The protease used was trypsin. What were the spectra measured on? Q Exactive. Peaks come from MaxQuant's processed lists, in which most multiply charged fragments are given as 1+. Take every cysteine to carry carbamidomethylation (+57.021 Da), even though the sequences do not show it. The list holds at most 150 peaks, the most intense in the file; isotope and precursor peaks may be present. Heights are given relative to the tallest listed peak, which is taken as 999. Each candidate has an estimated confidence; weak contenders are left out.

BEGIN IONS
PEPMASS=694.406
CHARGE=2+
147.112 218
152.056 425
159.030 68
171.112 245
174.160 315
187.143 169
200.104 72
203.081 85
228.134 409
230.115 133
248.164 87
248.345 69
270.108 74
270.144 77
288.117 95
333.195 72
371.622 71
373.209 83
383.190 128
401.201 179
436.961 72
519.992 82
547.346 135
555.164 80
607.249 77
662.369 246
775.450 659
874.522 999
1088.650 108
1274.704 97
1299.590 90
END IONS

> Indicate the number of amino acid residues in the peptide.
The peptide is 13 residues long.

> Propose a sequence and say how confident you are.
IGETLVLDSTVIK
P(correct): 0.99

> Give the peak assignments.
y8	874.522
y7	775.450
y6	662.369
b2	171.112
y1	147.112
b4	401.201
y5	547.346
b4-H2O	383.190
y10	1088.650
y12	1274.704
internal GET	288.117
a4	373.209
internal GET-H2O	270.108

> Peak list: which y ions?
y1, y5, y6, y7, y8, y10 and y12.

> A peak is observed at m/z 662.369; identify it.
Identity of m/z 662.369: y6 - the last 6 residues (DSTVIK), charge 1+.

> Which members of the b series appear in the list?
b2 and b4.